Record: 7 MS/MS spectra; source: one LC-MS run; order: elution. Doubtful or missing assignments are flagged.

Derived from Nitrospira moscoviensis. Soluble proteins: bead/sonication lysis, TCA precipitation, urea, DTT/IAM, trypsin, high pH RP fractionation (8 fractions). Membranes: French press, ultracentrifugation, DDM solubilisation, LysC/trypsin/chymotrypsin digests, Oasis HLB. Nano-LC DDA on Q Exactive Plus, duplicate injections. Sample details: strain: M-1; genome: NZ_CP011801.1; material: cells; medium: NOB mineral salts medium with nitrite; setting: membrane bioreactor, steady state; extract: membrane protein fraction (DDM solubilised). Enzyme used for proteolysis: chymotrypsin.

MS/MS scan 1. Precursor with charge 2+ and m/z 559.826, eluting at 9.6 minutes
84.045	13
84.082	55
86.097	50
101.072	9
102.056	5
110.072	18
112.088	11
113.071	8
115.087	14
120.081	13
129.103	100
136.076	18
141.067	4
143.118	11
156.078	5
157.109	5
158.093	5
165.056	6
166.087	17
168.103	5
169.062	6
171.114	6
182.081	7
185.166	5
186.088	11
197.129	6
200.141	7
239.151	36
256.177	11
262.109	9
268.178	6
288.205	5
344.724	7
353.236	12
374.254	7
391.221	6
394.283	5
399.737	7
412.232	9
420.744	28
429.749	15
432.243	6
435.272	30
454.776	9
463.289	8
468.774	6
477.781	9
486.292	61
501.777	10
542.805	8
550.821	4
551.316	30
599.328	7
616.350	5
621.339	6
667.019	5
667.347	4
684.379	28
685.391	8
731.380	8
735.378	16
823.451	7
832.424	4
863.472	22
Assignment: VRKNADRLF (prob. 0.98)
Taxon: Nitrospira moscoviensis | Residues the ladder does not order: V1-R2, A5-D6
Annotation:
84.045	13	?
84.082	55	imm(K-17)
86.097	50	imm(L/I)
101.072	9	?
102.056	5	?
110.072	18	?
112.088	11	imm(R-17)
113.071	8	?
115.087	14	?
120.081	13	imm(F)
129.103	100	?
136.076	18	?
141.067	4	?
143.118	11	?
156.078	5	?
157.109	5	?
158.093	5	?
165.056	6	?
166.087	17	y1
168.103	5	?
169.062	6	?
171.114	6	?
182.081	7	?
185.166	5	?
186.088	11	?
197.129	6	?
200.141	7	?
239.151	36	b2-17
256.177	11	b2
262.109	9	?
268.178	6	?
288.205	5	?
344.724	7	?
353.236	12	?
374.254	7	?
391.221	6	?
394.283	5	?
399.737	7	?
412.232	9	b7-17^2+
420.744	28	b7^2+
429.749	15	?
432.243	6	y7^2+
435.272	30	y3
454.776	9	?
463.289	8	?
468.774	6	b8-17^2+
477.781	9	?
486.292	61	?
501.777	10	y8-17^2+
542.805	8	?
550.821	4	precursor-18^2+
551.316	30	precursor-17^2+
599.328	7	?
616.350	5	?
621.339	6	y5
667.019	5	?
667.347	4	b6-17
684.379	28	b6
685.391	8	?
731.380	8	?
735.378	16	y6
823.451	7	b7-17
832.424	4	?
863.472	22	y7

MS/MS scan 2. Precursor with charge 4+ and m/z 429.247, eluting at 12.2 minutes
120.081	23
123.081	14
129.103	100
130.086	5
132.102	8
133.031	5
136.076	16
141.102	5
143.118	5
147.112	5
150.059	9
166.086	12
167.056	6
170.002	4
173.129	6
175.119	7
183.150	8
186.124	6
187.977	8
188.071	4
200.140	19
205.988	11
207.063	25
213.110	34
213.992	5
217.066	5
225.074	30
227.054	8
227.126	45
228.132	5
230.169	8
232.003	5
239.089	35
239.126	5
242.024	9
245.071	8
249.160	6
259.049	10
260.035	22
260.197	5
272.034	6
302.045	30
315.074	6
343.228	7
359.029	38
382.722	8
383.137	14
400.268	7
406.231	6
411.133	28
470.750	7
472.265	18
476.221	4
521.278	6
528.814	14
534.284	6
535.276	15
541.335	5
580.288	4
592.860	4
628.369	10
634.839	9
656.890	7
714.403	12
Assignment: TGKDGAKLEEQRRLL (prob. 0.90)
Taxon: Nitrospira moscoviensis | Residues the ladder does not order: T1-K3, G5-A6, L8-E10, Q11-L14
Annotation:
120.081	23	?
123.081	14	?
129.103	100	?
130.086	5	?
132.102	8	y1
133.031	5	?
136.076	16	?
141.102	5	?
143.118	5	?
147.112	5	?
150.059	9	?
166.086	12	?
167.056	6	?
170.002	4	?
173.129	6	?
175.119	7	?
183.150	8	?
186.124	6	?
187.977	8	?
188.071	4	?
200.140	19	?
205.988	11	?
207.063	25	?
213.110	34	?
213.992	5	?
217.066	5	?
225.074	30	?
227.054	8	?
227.126	45	?
228.132	5	?
230.169	8	?
232.003	5	?
239.089	35	?
239.126	5	?
242.024	9	?
245.071	8	?
249.160	6	?
259.049	10	?
260.035	22	?
260.197	5	?
272.034	6	?
302.045	30	?
315.074	6	?
343.228	7	y5^2+
359.029	38	?
382.722	8	?
383.137	14	?
400.268	7	?
406.231	6	?
411.133	28	?
470.750	7	?
472.265	18	?
476.221	4	?
521.278	6	?
528.814	14	y8^2+
534.284	6	?
535.276	15	?
541.335	5	?
580.288	4	?
592.860	4	y9^2+
628.369	10	?
634.839	9	?
656.890	7	y11^2+
714.403	12	y12^2+

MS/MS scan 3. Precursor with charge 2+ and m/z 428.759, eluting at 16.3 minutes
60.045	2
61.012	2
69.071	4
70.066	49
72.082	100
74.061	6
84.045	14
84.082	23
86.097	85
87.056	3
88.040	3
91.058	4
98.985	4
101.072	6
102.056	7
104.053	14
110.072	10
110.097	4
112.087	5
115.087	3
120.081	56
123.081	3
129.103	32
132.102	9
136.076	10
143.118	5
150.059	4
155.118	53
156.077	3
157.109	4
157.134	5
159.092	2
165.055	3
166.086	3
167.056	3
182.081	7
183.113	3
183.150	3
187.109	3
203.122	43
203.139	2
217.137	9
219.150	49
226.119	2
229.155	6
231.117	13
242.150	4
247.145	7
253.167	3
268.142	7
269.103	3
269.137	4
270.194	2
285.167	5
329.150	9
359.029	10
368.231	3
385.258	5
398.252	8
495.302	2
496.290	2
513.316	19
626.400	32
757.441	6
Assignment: VMIQRPL (prob. 0.98)
Taxon: Nitrospira moscoviensis | Residues the ladder does not order: none
Annotation:
60.045	2	?
61.012	2	?
69.071	4	?
70.066	49	imm(P)
72.082	100	imm(V)
74.061	6	?
84.045	14	imm(Q-17)
84.082	23	?
86.097	85	imm(L/I)
87.056	3	?
88.040	3	?
91.058	4	?
98.985	4	?
101.072	6	imm(Q)
102.056	7	?
104.053	14	imm(M)
110.072	10	?
110.097	4	?
112.087	5	imm(R-17)
115.087	3	?
120.081	56	?
123.081	3	?
129.103	32	?
132.102	9	y1
136.076	10	?
143.118	5	?
150.059	4	?
155.118	53	?
156.077	3	?
157.109	4	?
157.134	5	?
159.092	2	?
165.055	3	?
166.086	3	?
167.056	3	?
182.081	7	?
183.113	3	?
183.150	3	?
187.109	3	?
203.122	43	a2
203.139	2	?
217.137	9	?
219.150	49	?
226.119	2	?
229.155	6	y2
231.117	13	b2
242.150	4	IQ internal
247.145	7	?
253.167	3	?
268.142	7	?
269.103	3	?
269.137	4	?
270.194	2	?
285.167	5	QR internal
329.150	9	?
359.029	10	?
368.231	3	y3-17
385.258	5	y3
398.252	8	IQR internal
495.302	2	y4-18
496.290	2	y4-17
513.316	19	y4
626.400	32	y5
757.441	6	y6

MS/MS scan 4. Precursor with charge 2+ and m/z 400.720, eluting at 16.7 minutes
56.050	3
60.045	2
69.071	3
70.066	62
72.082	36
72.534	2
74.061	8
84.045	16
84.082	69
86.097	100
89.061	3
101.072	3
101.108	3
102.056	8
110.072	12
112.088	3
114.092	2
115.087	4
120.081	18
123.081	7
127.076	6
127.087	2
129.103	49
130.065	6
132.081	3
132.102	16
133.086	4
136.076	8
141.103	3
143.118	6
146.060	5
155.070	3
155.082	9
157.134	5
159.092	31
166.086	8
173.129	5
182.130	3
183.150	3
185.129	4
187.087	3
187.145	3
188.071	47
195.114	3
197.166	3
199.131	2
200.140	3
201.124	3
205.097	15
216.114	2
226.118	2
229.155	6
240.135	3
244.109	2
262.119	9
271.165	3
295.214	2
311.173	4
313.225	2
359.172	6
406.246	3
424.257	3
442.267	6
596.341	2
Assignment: KALEPGW (prob. 0.90)
Taxon: Nitrospira moscoviensis | Residues the ladder does not order: K1-A2
Annotation:
56.050	3	?
60.045	2	?
69.071	3	?
70.066	62	imm(P)
72.082	36	?
72.534	2	?
74.061	8	?
84.045	16	imm(E-18)
84.082	69	imm(K-17)
86.097	100	imm(L/I)
89.061	3	?
101.072	3	?
101.108	3	a1
102.056	8	imm(E)
110.072	12	?
112.088	3	?
114.092	2	?
115.087	4	?
120.081	18	?
123.081	7	?
127.076	6	?
127.087	2	?
129.103	49	?
130.065	6	?
132.081	3	?
132.102	16	?
133.086	4	?
136.076	8	?
141.103	3	?
143.118	6	?
146.060	5	?
155.070	3	?
155.082	9	?
157.134	5	?
159.092	31	imm(W)
166.086	8	?
173.129	5	?
182.130	3	b2-18
183.150	3	?
185.129	4	?
187.087	3	y1-18
187.145	3	?
188.071	47	?
195.114	3	?
197.166	3	?
199.131	2	?
200.140	3	b2
201.124	3	?
205.097	15	y1
216.114	2	?
226.118	2	?
229.155	6	?
240.135	3	?
244.109	2	y2-18
262.119	9	y2
271.165	3	?
295.214	2	b3-18
311.173	4	?
313.225	2	b3
359.172	6	y3
406.246	3	?
424.257	3	b4-18
442.267	6	b4
596.341	2	b6

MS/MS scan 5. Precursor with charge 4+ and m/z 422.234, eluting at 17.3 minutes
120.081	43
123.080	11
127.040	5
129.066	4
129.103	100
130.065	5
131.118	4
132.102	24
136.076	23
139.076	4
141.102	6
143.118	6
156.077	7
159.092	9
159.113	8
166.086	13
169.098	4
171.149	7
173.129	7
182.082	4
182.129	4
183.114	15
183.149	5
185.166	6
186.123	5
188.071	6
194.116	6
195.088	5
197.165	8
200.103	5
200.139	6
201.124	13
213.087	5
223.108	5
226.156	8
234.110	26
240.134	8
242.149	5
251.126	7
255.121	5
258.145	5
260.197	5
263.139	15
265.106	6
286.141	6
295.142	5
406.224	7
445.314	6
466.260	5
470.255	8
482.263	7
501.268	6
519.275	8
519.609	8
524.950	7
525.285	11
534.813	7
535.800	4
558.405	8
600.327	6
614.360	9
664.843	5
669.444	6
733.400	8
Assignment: IQVEERREGGLRPF (prob. 0.75); or something else (prob. 0.25)
Annotation:
120.081	43	imm(F)
123.080	11	?
127.040	5	?
129.066	4	?
129.103	100	?
130.065	5	?
131.118	4	?
132.102	24	?
136.076	23	?
139.076	4	?
141.102	6	?
143.118	6	?
156.077	7	?
159.092	9	?
159.113	8	?
166.086	13	y1
169.098	4	?
171.149	7	?
173.129	7	?
182.082	4	?
182.129	4	?
183.114	15	?
183.149	5	?
185.166	6	?
186.123	5	?
188.071	6	?
194.116	6	?
195.088	5	?
197.165	8	?
200.103	5	?
200.139	6	?
201.124	13	?
213.087	5	?
223.108	5	?
226.156	8	?
234.110	26	?
240.134	8	?
242.149	5	b2
251.126	7	?
255.121	5	?
258.145	5	?
260.197	5	?
263.139	15	y2
265.106	6	?
286.141	6	?
295.142	5	?
406.224	7	y10^3+
445.314	6	?
466.260	5	y8^2+
470.255	8	b4
482.263	7	y12^3+
501.268	6	?
519.275	8	?
519.609	8	?
524.950	7	y13^3+
525.285	11	y13^3+ isotope
534.813	7	?
535.800	4	y9-17^2+
558.405	8	?
600.327	6	y10-17^2+
614.360	9	?
664.843	5	y11-17^2+
669.444	6	?
733.400	8	?

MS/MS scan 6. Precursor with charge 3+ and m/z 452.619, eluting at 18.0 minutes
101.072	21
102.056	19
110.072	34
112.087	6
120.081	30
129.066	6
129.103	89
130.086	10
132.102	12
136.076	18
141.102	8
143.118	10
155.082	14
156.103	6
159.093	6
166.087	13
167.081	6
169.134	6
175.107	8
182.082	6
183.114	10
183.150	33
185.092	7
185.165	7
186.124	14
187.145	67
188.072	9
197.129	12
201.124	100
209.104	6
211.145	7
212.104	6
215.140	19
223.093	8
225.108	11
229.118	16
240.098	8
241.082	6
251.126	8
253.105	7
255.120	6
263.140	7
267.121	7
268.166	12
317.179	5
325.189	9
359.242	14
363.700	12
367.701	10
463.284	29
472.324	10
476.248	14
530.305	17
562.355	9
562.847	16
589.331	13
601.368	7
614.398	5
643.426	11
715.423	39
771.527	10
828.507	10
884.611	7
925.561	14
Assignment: TIQEIKGRLKGL (prob. 0.90)
Taxon: Nitrospira moscoviensis | Residues the ladder does not order: T1-I2, Q3-E4, G7-G11
Annotation:
101.072	21	imm(Q)
102.056	19	imm(E)
110.072	34	?
112.087	6	imm(R-17)
120.081	30	?
129.066	6	?
129.103	89	?
130.086	10	?
132.102	12	y1
136.076	18	?
141.102	8	?
143.118	10	?
155.082	14	?
156.103	6	?
159.093	6	?
166.087	13	?
167.081	6	?
169.134	6	?
175.107	8	?
182.082	6	?
183.114	10	?
183.150	33	?
185.092	7	?
185.165	7	?
186.124	14	?
187.145	67	a2
188.072	9	?
197.129	12	b2-18
201.124	100	?
209.104	6	?
211.145	7	?
212.104	6	?
215.140	19	b2
223.093	8	?
225.108	11	?
229.118	16	?
240.098	8	?
241.082	6	?
251.126	8	?
253.105	7	?
255.120	6	?
263.140	7	?
267.121	7	?
268.166	12	?
317.179	5	?
325.189	9	b3-18
359.242	14	?
363.700	12	?
367.701	10	?
463.284	29	?
472.324	10	?
476.248	14	?
530.305	17	?
562.355	9	y10-18^2+
562.847	16	y10-17^2+
589.331	13	?
601.368	7	?
614.398	5	?
643.426	11	y6
715.423	39	?
771.527	10	y7
828.507	10	?
884.611	7	y8
925.561	14	?

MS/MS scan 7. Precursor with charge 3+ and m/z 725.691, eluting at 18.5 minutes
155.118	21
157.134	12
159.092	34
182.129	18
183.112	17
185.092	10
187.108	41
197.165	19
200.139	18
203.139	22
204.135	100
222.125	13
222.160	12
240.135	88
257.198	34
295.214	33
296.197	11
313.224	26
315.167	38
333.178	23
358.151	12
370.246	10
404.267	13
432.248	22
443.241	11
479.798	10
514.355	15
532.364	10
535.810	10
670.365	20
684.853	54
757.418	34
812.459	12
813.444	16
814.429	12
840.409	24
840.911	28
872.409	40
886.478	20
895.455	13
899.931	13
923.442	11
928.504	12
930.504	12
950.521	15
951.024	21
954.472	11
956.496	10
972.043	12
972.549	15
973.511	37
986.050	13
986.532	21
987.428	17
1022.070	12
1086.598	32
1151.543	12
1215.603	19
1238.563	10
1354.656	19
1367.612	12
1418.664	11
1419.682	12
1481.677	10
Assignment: KALGGGWSPEM(+15.99)DRVQDVEKG (prob. 0.90)
Taxon: Nitrospira moscoviensis | Residues the ladder does not order: K1-A2, G5-W7, P9-D12, R13-D16, K19-G20
Annotation:
155.118	21	?
157.134	12	?
159.092	34	imm(W)
182.129	18	b2-18
183.112	17	b2-17
185.092	10	?
187.108	41	y2-17
197.165	19	?
200.139	18	b2
203.139	22	?
204.135	100	y2
222.125	13	?
222.160	12	?
240.135	88	?
257.198	34	?
295.214	33	b3-18
296.197	11	b3-17
313.224	26	b3
315.167	38	y3-18
333.178	23	y3
358.151	12	GGGW internal
370.246	10	b4
404.267	13	?
432.248	22	y4
443.241	11	?
479.798	10	?
514.355	15	?
532.364	10	?
535.810	10	?
670.365	20	b7
684.853	54	?
757.418	34	?
812.459	12	?
813.444	16	?
814.429	12	?
840.409	24	?
840.911	28	?
872.409	40	b16^2+
886.478	20	?
895.455	13	?
899.931	13	?
923.442	11	?
928.504	12	?
930.504	12	y8
950.521	15	?
951.024	21	?
954.472	11	?
956.496	10	?
972.043	12	?
972.549	15	?
973.511	37	?
986.050	13	?
986.532	21	?
987.428	17	?
1022.070	12	?
1086.598	32	?
1151.543	12	?
1215.603	19	?
1238.563	10	?
1354.656	19	y12-64
1367.612	12	?
1418.664	11	y12
1419.682	12	?
1481.677	10	?
Another precursor seems to contribute: KKKFPSNKELSEARAANAAL [z=3] - y2 203.14, b2 257.20, b4 532.36, y9 886.48, y10 973.51, y11 1086.60